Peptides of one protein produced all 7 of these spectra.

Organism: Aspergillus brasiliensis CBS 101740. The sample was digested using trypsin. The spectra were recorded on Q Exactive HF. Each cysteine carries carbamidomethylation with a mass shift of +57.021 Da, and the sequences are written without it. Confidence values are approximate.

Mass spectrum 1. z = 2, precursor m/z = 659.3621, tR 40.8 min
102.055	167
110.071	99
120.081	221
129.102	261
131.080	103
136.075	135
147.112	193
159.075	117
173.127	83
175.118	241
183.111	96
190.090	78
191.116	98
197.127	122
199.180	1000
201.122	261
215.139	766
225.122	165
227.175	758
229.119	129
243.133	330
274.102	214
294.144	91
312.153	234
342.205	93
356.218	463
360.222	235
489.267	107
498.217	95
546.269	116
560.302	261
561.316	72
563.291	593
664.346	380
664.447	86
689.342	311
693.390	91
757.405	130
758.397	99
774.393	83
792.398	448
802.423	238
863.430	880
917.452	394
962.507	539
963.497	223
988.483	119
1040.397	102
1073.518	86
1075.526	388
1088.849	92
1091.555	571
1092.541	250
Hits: {"LLEVAQTPYQR": "99%"}
Interpreted peaks:
175.12 y(1)
563.29 y(4)
664.35 y(5)
792.40 y(6)
863.43 y(7)
962.51 y(8)
1091.56 y(9)
546.27 y(9)++
227.18 b(2)
356.22 b(3)
774.39 y(6)-H2O
1073.52 y(9)-H2O
199.18 a(2)
201.12 internal EV-CO
229.12 internal EV
102.06 E immonium
136.08 Y immonium
Another precursor seems to contribute: ELSADLEAEGGVK (2+, m/z 659.33): y(1) 147.11, b(2) 243.13, y(4) 360.22, y(5) 489.27, y(6) 560.30, y(7) 689.34, y(9) 917.45, y(11) 1075.53

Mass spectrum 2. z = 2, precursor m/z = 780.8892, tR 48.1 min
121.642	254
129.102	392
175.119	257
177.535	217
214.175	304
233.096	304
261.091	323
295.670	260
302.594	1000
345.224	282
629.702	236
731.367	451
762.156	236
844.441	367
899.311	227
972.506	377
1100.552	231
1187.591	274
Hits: {"EMLSQQIQEEGLR": "99%"}
Interpreted peaks:
175.12 y(1)
345.22 y(3)
731.37 y(6)
844.44 y(7)
972.51 y(8)
1100.55 y(9)
1187.59 y(10)
261.09 b(2)
233.10 a(2)

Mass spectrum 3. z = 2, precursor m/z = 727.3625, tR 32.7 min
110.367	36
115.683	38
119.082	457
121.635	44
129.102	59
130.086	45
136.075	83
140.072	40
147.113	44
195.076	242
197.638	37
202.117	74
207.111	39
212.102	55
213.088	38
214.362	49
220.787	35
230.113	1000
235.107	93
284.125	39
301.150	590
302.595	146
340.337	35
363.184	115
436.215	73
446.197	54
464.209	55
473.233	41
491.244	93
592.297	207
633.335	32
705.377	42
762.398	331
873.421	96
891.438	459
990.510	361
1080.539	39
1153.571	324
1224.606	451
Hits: {"TQAYVEGLTQSEK": "99%"}
Interpreted peaks:
147.11 y(1)
363.18 y(3)
491.24 y(4)
592.30 y(5)
705.38 y(6)
762.40 y(7)
891.44 y(8)
990.51 y(9)
1153.57 y(10)
1224.61 y(11)
230.11 b(2)
301.15 b(3)
464.21 b(4)
129.10 y(1)-H2O
130.09 y(1)-NH3
473.23 y(4)-H2O
873.42 y(8)-H2O
212.10 b(2)-H2O
213.09 b(2)-NH3
284.13 b(3)-NH3
446.20 b(4)-H2O
202.12 a(2)
436.22 a(4)
207.11 internal AY-CO
235.11 internal AY
136.08 Y immonium

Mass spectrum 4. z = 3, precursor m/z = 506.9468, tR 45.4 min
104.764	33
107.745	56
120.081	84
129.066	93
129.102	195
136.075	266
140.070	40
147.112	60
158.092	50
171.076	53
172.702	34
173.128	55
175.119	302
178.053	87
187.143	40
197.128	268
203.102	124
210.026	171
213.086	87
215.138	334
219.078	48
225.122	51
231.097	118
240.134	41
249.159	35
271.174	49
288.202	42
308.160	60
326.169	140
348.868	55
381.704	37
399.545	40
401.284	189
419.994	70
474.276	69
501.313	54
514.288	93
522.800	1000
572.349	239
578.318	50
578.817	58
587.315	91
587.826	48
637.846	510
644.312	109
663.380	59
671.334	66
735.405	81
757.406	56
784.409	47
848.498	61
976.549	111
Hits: {"LGDEKQLYANLVR": "98%"}
Interpreted peaks:
175.12 y(1)
501.31 y(4)
572.35 y(5)
735.41 y(6)
848.50 y(7)
976.55 y(8)
671.33 b(6)
784.41 b(7)
158.09 y(1)-NH3
136.08 Y immonium

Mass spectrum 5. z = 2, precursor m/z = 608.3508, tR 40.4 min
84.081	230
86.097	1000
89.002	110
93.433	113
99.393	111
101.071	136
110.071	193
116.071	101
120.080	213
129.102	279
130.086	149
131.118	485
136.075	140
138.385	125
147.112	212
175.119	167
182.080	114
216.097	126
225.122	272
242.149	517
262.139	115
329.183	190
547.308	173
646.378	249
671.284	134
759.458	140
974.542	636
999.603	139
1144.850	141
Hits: {"LQSQIVTLADK": "99%"}
Interpreted peaks:
147.11 y(1)
262.14 y(2)
547.31 y(5)
646.38 y(6)
759.46 y(7)
974.54 y(9)
242.15 b(2)
329.18 b(3)
129.10 y(1)-H2O
130.09 y(1)-NH3
225.12 b(2)-NH3
216.10 internal QS
84.08 K-NH3 immonium
86.10 L/I immonium
101.07 Q immonium

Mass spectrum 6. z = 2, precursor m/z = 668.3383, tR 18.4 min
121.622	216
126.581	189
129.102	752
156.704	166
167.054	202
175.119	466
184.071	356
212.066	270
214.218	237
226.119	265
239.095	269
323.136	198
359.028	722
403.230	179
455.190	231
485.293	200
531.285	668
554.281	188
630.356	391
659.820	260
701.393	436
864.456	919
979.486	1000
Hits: {"NNKDYAVQIDR": "99%"}
Interpreted peaks:
175.12 y(1)
403.23 y(3)
531.29 y(4)
630.36 y(5)
701.39 y(6)
864.46 y(7)
979.49 y(8)
212.07 b(2)-NH3
455.19 b(4)-NH3
659.82 p-NH3++

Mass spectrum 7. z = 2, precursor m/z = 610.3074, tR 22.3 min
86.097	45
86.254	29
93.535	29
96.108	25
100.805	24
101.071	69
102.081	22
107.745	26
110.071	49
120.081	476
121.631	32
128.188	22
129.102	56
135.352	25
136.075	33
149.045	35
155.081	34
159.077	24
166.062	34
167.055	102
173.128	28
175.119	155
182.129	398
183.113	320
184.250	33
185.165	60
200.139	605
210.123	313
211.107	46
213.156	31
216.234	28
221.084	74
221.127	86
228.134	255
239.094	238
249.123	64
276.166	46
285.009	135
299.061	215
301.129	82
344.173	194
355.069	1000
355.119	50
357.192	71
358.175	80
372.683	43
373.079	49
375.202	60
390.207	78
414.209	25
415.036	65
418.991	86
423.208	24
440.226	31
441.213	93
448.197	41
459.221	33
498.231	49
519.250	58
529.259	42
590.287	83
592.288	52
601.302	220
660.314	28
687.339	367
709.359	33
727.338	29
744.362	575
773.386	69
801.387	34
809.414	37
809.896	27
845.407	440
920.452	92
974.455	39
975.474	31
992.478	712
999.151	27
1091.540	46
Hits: {"QVFTGPAENTR": "99%"}
Interpreted peaks:
175.12 y(1)
276.17 y(2)
390.21 y(3)
519.25 y(4)
590.29 y(5)
687.34 y(6)
344.17 y(6)++
744.36 y(7)
372.68 y(7)++
845.41 y(8)
423.21 y(8)++
992.48 y(9)
1091.54 y(10)
228.13 b(2)
375.20 b(3)
727.34 y(7)-NH3
414.21 y(8)-H2O++
974.46 y(9)-H2O
210.12 b(2)-H2O
211.11 b(2)-NH3
357.19 b(3)-H2O
358.18 b(3)-NH3
459.22 b(4)-NH3
101.07 a(1)
200.14 a(2)
601.30 p-H2O++
155.08 internal GP
159.08 internal TG
221.13 internal FT-CO
249.12 internal FT
120.08 F immonium

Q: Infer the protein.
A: Eukaryotic translation initiation factor 3 subunit C (NIP1, A0A1L9UYV2).

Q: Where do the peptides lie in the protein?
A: NNKDYAVQIDR (177-187), LLEVAQTPYQR (277-287), LGDEKQLYANLVR (394-406), TQAYVEGLTQSEK (407-419), QVFTGPAENTR (655-665), EMLSQQIQEEGLR (704-716), LQSQIVTLADK (780-790).

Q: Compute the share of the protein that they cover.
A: The peptides include 83 of the 864 residues of the protein (10%).